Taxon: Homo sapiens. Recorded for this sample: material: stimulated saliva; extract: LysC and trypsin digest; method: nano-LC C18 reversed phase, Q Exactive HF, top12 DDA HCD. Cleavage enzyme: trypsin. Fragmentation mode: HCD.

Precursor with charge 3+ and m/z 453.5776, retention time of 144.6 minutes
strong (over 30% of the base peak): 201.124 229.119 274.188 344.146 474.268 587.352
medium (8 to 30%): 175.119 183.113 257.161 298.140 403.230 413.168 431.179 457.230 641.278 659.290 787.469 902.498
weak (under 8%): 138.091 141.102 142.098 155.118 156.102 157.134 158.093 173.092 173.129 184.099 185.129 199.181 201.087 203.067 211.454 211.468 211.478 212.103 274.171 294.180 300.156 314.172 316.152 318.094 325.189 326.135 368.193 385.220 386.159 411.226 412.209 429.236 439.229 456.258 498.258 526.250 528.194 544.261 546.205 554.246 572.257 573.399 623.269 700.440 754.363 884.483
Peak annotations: 175.12 y1 +R, 274.19 y2 +V, 403.23 y3 +E, 474.27 y4 +A, 587.35 y5 +I, 294.18 y5²⁺, 700.44 y6 +I, 787.47 y7 +S, 902.50 y8 +D, 229.12 b2 +DL, 344.15 b3 +D, 457.23 b4 +L, 572.26 b5 +D, 659.29 b6 +S, 158.09 y1-NH3, 257.16 y2-NH3, 385.22 y3-H2O, 456.26 y4-H2O, 884.48 y8-H2O, 326.14 b3-H2O, 554.25 b5-H2O, 641.28 b6-H2O, 754.36 b7-H2O, 201.12 a2, 316.15 a3, 429.24 a4, 544.26 a5, 157.13 internal-IA-CO, 173.09 internal-AE-CO, 185.13 internal-IA, 201.09 internal-AE, 203.07 internal-DS, 300.16 internal-AEV, 314.17 internal-IAE, 431.18 internal-DLDS
Proposed peptides: {"DLDLDSIIAEVR": 0.55, "N(+0.98)LDLDSIIAEVR": 0.35}
More than one peptide fits the precursor and some of the fragments.